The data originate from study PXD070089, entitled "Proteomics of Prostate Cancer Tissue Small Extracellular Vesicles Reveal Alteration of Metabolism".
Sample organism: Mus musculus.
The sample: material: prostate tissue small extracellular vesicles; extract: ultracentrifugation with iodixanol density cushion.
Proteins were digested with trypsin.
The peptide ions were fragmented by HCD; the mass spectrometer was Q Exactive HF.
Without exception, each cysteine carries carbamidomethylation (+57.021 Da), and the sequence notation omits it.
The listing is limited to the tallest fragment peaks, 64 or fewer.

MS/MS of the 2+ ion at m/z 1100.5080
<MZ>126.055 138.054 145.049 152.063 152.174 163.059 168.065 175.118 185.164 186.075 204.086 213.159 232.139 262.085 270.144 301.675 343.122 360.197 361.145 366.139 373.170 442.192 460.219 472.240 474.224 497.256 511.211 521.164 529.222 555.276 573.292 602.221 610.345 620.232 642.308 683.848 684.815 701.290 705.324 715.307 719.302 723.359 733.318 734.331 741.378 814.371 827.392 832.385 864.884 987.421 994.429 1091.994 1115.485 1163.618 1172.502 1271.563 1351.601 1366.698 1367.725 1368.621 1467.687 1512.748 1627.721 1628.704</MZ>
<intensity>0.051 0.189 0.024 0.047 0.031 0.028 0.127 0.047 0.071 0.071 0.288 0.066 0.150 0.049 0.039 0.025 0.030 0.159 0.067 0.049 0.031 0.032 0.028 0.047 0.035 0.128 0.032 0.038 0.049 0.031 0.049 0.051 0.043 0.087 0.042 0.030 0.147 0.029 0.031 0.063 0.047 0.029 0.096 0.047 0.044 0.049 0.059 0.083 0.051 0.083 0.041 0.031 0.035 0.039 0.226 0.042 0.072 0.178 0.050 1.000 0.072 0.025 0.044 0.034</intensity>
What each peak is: y1 +R (175.118), y2 +G (232.139), y3 +Q (360.197), y4 +H (497.256), y5 +L (610.345), y7 +GC (827.392), y8 +C (987.421), y9 +Q (1115.485), y10 +G (1172.502), y11 +V (1271.563), y12 +P (1368.621), y12 2+ (684.815), y13 +V (1467.687), y14 +C (1627.721), y14 2+ (814.371), y15 2+ +T (864.884), y18 2+ +SGD (994.429), b2 +VL (213.159), b5 +SGD (472.240), b6 +T (573.292), b7 +C (733.318), b8 +V (832.385), y12-NH3 (1351.601), b6-H2O (555.276), b7-H2O (715.307), a2 (185.164), a7 (705.324), precursor-NH3 2+ (1091.994), internal-TC (262.085), internal-LSGD (373.170)
Top hit: VLSGDTCVPVGQCGCLHQGR - 0.99
PTMs: only the fixed ones
Precursor mass error: +1.4 ppm
Intensity explained: 61%
Source protein: Mucin-2 (Fcgbpl1, E9PVG8)
Neutral mass: 2199.001 Da
Termini: one end was not made by the enzyme
Residues the ladder does not order: V1-L2, S3-D5, G14-C15